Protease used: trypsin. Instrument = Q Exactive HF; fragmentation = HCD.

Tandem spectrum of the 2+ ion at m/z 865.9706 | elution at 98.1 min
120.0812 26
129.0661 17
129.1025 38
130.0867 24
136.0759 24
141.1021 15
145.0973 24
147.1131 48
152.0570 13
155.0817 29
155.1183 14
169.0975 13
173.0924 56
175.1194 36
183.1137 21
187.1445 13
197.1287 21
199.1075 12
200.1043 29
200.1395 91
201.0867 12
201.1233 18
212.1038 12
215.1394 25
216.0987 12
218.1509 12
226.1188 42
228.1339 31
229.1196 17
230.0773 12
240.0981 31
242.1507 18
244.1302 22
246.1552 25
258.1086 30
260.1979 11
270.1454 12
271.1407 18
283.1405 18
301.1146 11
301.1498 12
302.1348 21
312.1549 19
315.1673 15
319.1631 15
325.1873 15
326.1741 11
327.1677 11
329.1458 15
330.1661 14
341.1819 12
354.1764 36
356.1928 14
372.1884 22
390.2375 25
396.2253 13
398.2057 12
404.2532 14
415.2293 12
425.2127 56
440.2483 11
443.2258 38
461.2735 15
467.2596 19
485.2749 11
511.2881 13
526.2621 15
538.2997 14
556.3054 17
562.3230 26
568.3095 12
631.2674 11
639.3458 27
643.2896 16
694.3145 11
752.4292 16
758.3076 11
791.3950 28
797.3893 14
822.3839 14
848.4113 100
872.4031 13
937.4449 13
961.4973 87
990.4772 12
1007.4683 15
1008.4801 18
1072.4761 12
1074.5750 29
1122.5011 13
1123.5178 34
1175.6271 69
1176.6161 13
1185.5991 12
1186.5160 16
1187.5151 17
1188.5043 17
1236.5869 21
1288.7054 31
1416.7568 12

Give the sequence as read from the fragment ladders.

The 2+ precursor ion, m/z 865.9706, has neutral mass 1729.927 Da.

y series, read from the C-terminus, beginning at water plus a proton (19.018):
y1 147.1131: +128.0953 = K
y2 218.1509: +71.0378 = A
y4 390.2375: +172.0866 = a gap consistent with A + T
y5 461.2735: +71.0360 = A
y6 562.3230: +101.0495 = T
y 791.3950: +229.0720 = a gap consistent with D + N
y 848.4113: +57.0163 = G
y 961.4973: +113.0860 = L/I
y 1074.5750: +113.0777 = L/I
y 1175.6271: +101.0521 = T
y 1288.7054: +113.0783 = L/I
y 1416.7568: +128.0514 = a gap consistent with Q, or A + G
Gap from the last y ion to MH+: 314.18 = a gap consistent with K + W

We read the b series from the N-terminus, starting from a proton (1.007):
b2 173.0924: +172.0851 = a gap consistent with A + T
b3 244.1302: +71.0378 = A
b4 315.1673: +71.0371 = A
b5 372.1884: +57.0211 = G
b6 443.2258: +71.0374 = A
b7 556.3054: +113.0796 = L/I

What the steps support is <gap 172.0851>AAGALTLLG<gap 229.0720>TA<gap 172.0866>AK; they leave the rest open. L is written for L/I.

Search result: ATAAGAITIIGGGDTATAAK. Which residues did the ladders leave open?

172.0851: AT, 172.085 by calculation
229.0720: GGD, 229.070 by calculation
172.0866: TA, 172.085 by calculation
Peptide mass: 1729.921 Da (calculated).

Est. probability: 99%
Peaks accounted for: [(147.1131, "y1"), (218.1509, "y2"), (390.2375, "y4"), (461.2735, "y5"), (562.3230, "y6"), (791.3950, "y9"), (848.4113, "y10"), (961.4973, "y11"), (1074.5750, "y12"), (1175.6271, "y13"), (1288.7054, "y14"), (1416.7568, "y16"), (173.0924, "b2"), (244.1302, "b3"), (315.1673, "b4"), (372.1884, "b5"), (443.2258, "b6"), (556.3054, "b7"), (129.1025, "y1-H2O"), (130.0867, "y1-NH3"), (200.1395, "y2-H2O"), (201.1233, "y2-NH3"), (155.0817, "b2-H2O"), (226.1188, "b3-H2O"), (354.1764, "b5-H2O"), (425.2127, "b6-H2O"), (538.2997, "b7-H2O"), (639.3458, "b8-H2O"), (752.4292, "b9-H2O"), (145.0973, "a2"), (415.2293, "a6"), (129.0661, "internal AG"), (187.1445, "internal IT-CO"), (197.1287, "internal IT-H2O"), (200.1043, "internal AAG"), (215.1394, "internal IT"), (228.1339, "internal IGG"), (230.0773, "internal GGD"), (242.1507, "internal GAI"), (271.1407, "internal AAGA"), (301.1498, "internal TAAG")]